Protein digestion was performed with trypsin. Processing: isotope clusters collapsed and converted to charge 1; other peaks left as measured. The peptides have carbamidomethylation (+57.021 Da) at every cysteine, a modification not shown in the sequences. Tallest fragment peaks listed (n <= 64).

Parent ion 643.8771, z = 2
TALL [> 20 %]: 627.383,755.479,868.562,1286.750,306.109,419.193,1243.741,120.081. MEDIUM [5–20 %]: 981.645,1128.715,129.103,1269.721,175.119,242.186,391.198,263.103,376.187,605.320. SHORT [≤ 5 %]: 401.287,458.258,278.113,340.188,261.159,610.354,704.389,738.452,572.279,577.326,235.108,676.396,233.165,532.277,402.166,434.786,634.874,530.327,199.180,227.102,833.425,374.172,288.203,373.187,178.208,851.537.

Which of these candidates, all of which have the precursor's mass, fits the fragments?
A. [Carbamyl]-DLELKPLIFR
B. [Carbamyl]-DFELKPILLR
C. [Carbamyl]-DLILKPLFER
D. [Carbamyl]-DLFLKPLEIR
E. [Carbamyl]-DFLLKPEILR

Answer: E, [Carbamyl]-DFLLKPEILR. The counts of b and y ions that match are 2 for A, 6 for B, 2 for C, 10 for D and 13 for E.

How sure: 85%
Ions assigned: 120.08 = imm. F, 175.12 = y1, 227.10 = internal-PE, 233.17 = internal-FL-CO, 242.19 = internal-LK, 261.16 = internal-FL, 278.11 = a2, 288.20 = y2, 306.11 = b2, 340.19 = internal-PEI, 391.20 = a3, 401.29 = y3, 419.19 = b3, 434.79 = y7^2, 530.33 = y4, 532.28 = b4, 610.35 = y5-NH3, 627.38 = y5, 634.87 = p-H2O^2, 738.45 = y6-NH3, 755.48 = y6, 851.54 = y7-NH3, 868.56 = y7, 981.65 = y8, 1128.72 = y9, 1286.75 = p